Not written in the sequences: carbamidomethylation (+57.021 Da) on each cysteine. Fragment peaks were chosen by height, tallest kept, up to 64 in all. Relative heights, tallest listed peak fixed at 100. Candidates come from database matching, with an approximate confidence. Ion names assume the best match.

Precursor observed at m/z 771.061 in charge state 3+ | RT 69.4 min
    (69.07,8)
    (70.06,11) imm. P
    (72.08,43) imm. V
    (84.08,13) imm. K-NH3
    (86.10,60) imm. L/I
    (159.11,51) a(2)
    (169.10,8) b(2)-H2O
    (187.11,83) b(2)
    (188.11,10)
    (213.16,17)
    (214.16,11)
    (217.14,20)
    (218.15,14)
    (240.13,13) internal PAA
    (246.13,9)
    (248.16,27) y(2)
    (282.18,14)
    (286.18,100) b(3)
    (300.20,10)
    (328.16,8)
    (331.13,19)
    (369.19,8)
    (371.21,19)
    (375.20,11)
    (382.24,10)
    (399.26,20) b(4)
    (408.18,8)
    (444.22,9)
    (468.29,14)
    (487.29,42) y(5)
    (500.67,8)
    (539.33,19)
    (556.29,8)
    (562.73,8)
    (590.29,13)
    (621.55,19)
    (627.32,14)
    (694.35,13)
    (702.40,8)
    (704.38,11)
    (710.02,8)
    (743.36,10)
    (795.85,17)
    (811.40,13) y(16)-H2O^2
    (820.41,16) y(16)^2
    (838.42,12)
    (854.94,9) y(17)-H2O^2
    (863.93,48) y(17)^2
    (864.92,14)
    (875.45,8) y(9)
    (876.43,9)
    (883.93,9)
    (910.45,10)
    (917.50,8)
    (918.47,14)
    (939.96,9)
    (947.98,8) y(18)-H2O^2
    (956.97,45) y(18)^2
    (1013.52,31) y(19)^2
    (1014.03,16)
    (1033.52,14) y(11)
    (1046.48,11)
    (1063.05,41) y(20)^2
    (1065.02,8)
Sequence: SVVLWSIQDHISATATDPAATK (0.90)
Matched intensity: 59%
Cleavages seen: 9 of 21
From protein: WD-40 repeat-containing protein MSI4 (L484_027277, W9QS57)
Neutral mass: 2310.161 Da

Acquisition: The sample was sourced from Morus alba. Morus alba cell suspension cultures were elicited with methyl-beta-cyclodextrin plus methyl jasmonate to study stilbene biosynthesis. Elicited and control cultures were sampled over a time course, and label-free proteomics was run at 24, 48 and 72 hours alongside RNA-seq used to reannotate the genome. Conditions of this sample: material: suspension culture cells; extract: total protein, phenol extraction, tryptic digest; treatment: control (unelicited); time: 72 h. The protease used was trypsin. Spectra were recorded on 6550 iFunnel Q-TOF LC/MS using CID fragmentation.